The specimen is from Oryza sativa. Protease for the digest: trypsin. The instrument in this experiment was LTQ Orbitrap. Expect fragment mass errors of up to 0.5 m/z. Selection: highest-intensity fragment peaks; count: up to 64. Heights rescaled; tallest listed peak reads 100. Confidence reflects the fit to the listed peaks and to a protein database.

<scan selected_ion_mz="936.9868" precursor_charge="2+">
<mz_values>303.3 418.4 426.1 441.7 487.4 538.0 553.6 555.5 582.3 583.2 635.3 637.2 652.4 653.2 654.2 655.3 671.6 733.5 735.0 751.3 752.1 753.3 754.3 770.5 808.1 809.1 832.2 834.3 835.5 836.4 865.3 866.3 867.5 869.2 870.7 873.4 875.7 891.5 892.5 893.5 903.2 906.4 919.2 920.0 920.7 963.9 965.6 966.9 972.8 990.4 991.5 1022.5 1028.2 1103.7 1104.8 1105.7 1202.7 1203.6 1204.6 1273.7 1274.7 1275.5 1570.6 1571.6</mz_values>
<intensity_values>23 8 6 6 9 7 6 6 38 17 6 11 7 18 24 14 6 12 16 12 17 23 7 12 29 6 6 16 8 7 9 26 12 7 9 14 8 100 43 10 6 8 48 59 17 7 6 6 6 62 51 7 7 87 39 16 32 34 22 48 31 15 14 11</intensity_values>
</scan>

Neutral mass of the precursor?
Neutral mass = 2 × (m/z − 1.00728) = 1871.959 Da.

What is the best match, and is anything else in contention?
EENNIAVIVGTVTDDKR, 99%

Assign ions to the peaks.
y8+: 891.5
y10+: 1103.7
y9+: 990.4
y12+: 1273.7
y8+ 13C: 892.5
y10+ 13C: 1104.8
b5-H2O+: 582.3
y11+: 1202.7
y12+ 13C: 1274.7
y15++: 808.1
b6-NH3+: 654.2
b7-NH3+: 753.3
y2+: 303.3
b6-H2O+: 653.2
y7+: 834.3
y8-H2O+: 873.4
y6+: 733.5
b7+: 770.5
y7+ 13C: 835.5
y3+: 418.4
b7-NH3+ 13C: 754.3
b10-NH3+: 1022.5
b9-NH3+: 965.6

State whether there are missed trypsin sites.
Missed cleavages: 1; C-terminal to K16.

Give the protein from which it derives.
Os05g0155100 protein (Os05g0155100, Q5WMY3), residues 75 to 91.